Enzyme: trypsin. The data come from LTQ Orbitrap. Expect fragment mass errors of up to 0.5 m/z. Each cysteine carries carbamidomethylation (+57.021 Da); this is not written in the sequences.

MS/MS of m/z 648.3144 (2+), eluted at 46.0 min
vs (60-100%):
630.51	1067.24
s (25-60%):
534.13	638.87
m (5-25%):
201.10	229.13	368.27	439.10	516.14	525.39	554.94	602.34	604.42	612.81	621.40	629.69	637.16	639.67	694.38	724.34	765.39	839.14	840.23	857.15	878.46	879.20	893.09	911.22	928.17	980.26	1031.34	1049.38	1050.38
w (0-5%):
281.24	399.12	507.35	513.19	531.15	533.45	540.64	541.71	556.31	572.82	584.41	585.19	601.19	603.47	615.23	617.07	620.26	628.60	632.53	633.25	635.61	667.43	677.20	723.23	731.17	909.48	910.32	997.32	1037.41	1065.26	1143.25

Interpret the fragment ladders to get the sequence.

The uncharged mass of the precursor at m/z 648.3144 (2+) is 1294.614 Da.

y ions, from the C-terminus, starting at water plus a proton (19.018):
y2 281.24: +262.22 = a gap, perhaps D + F, or D + M(+15.99), or M + M, or V + Y
y3 368.27: +87.03 = S
y4 439.10: +70.83 = A
y5 602.34: +163.24 = Y
y6 765.39: +163.05 = Y
y7 879.20: +113.81 = N
y8 980.26: +101.06 = T
y9 1067.24: +86.98 = S
Step from the final y ion to the whole peptide (MH+): 228.38 = a gap, perhaps D + L/I, or E + V, or M + P, or N + N

b ladder (N-terminus first), start = proton (1.007):
b2 229.13: +228.12 = a gap, perhaps D + L/I, or E + V, or M + P, or N + N
b? 531.15: +302.02 = a gap, not read here
b? 694.38: +163.23 = Y
b? 857.15: +162.77 = Y
b? 928.17: +71.02 = A
From: last b ion; to: whole peptide (MH+ - H2O); difference: 349.44 = a gap, perhaps W + Y

These singly charged ions give only part of the sequence: <gap 228.12>STNYYAS<gap 262.22>.

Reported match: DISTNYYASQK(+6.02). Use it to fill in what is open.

DI weighs 228.111, for the gap of 228.12.
QK(+6.02) weighs 262.174, for the gap of 262.22.
The whole peptide comes to 1294.614 Da, against 1294.614 measured.

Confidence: near certain, 99%
Peak assignments: 201.10: a(2); 229.13: b(2); 281.24: y(2); 368.27: y(3); 399.12: b(4)-H2O; 439.10: y(4); 513.19: b(5)-H2O; 525.39: y(9)-H2O++; 531.15: b(5); 534.13: y(9)++; 602.34: y(5); 603.47: y(5) isotope; 638.87: prec-H2O++; 677.20: b(6)-NH3; 694.38: b(6); 765.39: y(6); 839.14: b(7)-H2O; 840.23: b(7)-NH3; 857.15: b(7); 879.20: y(7); 911.22: b(8)-NH3; 928.17: b(8); 980.26: y(8); 997.32: b(9)-H2O; 1049.38: y(9)-H2O; 1067.24: y(9)